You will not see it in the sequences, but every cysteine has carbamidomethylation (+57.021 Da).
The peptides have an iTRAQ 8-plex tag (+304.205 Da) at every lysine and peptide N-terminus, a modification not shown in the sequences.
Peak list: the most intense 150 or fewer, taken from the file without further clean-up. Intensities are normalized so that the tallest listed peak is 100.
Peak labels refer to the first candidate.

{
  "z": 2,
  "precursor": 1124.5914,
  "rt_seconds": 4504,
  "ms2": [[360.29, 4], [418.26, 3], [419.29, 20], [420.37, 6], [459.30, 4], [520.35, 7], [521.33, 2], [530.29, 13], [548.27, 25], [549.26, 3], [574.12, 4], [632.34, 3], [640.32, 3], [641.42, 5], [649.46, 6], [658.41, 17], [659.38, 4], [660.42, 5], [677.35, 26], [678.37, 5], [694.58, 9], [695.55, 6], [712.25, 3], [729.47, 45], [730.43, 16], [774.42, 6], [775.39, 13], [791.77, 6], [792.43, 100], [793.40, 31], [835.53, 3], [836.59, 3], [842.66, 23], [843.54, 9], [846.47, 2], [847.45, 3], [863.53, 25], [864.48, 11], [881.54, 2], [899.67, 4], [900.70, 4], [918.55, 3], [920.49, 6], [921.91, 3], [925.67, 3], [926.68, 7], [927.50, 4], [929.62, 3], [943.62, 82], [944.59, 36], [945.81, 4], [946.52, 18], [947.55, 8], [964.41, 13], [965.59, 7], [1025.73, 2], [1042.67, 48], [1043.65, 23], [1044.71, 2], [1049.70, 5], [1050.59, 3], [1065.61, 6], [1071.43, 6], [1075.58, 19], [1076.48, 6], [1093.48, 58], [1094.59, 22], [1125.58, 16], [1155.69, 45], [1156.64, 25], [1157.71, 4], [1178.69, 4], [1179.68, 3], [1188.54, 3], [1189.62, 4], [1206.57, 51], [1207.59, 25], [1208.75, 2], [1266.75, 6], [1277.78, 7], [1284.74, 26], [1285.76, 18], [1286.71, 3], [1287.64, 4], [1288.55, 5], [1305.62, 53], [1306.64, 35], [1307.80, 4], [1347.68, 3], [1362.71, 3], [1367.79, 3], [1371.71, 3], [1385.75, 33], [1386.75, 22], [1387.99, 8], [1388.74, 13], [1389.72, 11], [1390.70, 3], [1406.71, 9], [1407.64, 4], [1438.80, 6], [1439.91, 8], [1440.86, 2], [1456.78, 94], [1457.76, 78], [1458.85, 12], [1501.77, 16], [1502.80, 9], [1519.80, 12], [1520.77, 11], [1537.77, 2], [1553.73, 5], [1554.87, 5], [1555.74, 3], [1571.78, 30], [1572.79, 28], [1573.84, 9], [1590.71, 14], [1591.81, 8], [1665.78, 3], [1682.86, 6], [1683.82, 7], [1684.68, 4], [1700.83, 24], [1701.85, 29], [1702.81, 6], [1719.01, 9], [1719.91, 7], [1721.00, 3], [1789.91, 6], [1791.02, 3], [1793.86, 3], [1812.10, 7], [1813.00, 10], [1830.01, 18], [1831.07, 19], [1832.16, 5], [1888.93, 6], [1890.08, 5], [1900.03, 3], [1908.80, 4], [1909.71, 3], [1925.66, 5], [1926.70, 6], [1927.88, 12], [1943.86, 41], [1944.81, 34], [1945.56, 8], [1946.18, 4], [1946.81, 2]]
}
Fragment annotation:
360.29: y3
419.29: b1
420.37: b1 M+1
459.30: y4
520.35: a2
530.29: y5 or b2-18
548.27: b2
549.26: b2 M+1
640.32: y6-18
641.42: y6-17
658.41: y6
660.42: b3-17
677.35: b3
678.37: b3 M+1
729.47: y7
730.43: y7 M+1
774.42: b4-18
775.39: b4-17
792.43: b4
793.40: b4 M+1
846.47: b5-17
863.53: b5
864.48: b5 M+1
943.62: y9
944.59: y9 M+1
946.52: b6-18
964.41: b6
965.59: b6 M+1
1042.67: y10
1043.65: y10 M+1
1075.58: b7-18
1093.48: b7
1094.59: b7 M+1
1155.69: y11
1156.64: y11 M+1
1178.69: a8
1188.54: b8-18
1189.62: b8-17
1206.57: b8
1207.59: b8 M+1
1266.75: y12-18
1284.74: y12
1285.76: y12 M+1
1287.64: b9-18
1288.55: b9-17
1305.62: b9
1306.64: b9 M+1
1367.79: y13-18
1385.75: y13
1386.75: y13 M+1
1388.74: b10-18
1406.71: b10
1407.64: b10 M+1
1438.80: y14-18
1456.78: y14
1457.76: y14 M+1
1501.77: b11-18
1519.80: b11
1520.77: b11 M+1
1554.87: y15-17
1555.74: y15-17 M+1
1571.78: y15
1590.71: b12
1591.81: b12 M+1
1682.86: y16-18
1683.82: y16-17
1684.68: y16-17 M+1
1700.83: y16 or b13-18
1701.85: b13-17
1702.81: b13-17 M+1
1719.01: b13
1719.91: b13 M+1
1789.91: b14
1791.02: b14 M+1
1813.00: y17-17
1830.01: y17
1831.07: y17 M+1
1888.93: b15
1890.08: b15 M+1
Suggested sequence: NEEDATELVTLAQAVNAR [secure, 99%]
Mods: only the fixed ones
Elemental formula: C87[13C]7H158N27[15N]O35
Calculated monoisotopic mass: 2247.1650 Da
Matched intensity: 77%
Backbone bonds with an ion: 15 of 17
Observed mass: 2247.168 Da
Order taken from the database: N16-R18

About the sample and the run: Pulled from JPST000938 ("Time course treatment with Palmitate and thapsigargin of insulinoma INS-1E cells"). The sample was prepared from Rattus rattus. Experimental condition: material: INS-1E insulinoma cells; strain: INS-1E. Proteins were subjected to digestion with trypsin. Mass spectrometer: LTQ Orbitrap Velos. Fragmentation method: CID. Fragment m/z values are accurate only to about 0.5.